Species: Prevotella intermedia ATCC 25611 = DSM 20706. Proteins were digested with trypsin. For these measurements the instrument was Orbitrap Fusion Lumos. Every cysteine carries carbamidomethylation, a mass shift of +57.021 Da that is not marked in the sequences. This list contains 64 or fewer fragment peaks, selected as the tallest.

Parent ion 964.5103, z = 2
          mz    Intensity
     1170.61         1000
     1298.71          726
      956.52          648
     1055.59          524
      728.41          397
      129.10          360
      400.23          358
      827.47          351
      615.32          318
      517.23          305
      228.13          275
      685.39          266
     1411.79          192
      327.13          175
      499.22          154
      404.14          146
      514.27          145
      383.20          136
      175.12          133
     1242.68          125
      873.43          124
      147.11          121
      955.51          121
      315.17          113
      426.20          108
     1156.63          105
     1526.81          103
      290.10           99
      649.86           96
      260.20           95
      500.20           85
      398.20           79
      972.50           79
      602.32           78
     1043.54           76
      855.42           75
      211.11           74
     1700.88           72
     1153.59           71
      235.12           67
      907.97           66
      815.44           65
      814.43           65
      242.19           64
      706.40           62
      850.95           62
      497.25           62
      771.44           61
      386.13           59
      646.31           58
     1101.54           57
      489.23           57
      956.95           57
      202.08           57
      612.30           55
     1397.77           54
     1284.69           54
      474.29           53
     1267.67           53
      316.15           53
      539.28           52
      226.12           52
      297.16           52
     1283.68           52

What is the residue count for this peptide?
18 residues in total.

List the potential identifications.
LNSSDIKDVEVITNPGAR
Estimated probability: 0.99

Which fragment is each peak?
175.12 → y1
202.08 → int. NS
211.11 → b2-NH3
226.12 → int. PGA
228.13 → b2
242.19 → int. IK
290.10 → int. SSD
297.16 → b3-H2O
315.17 → b3
316.15 → int. SDI
383.20 → y4-NH3
400.23 → y4
404.14 → int. NSSD
489.23 → a5
497.25 → y5-NH3
499.22 → b5-H2O
500.20 → b5-NH3
514.27 → y5
517.23 → b5
612.30 → b6-H2O
615.32 → y6
649.86 → y12²⁺
706.40 → y13²⁺
728.41 → y7
827.47 → y8
850.95 → y16²⁺
855.42 → b8-H2O
873.43 → b8
907.97 → y17²⁺
955.51 → precursor-H2O²⁺
956.52 → y9
972.50 → b9
1055.59 → y10
1101.54 → b10
1153.59 → y11-NH3
1170.61 → y11
1298.71 → y12
1411.79 → y13
1526.81 → y14
1700.88 → y16
Probably mixed in: KVTNSIQLEVEPNDVIK [z=2] - y1 147.11, y2 260.20, y4 474.29, y6 685.39, b7 771.44, y7 814.43, y11 1283.68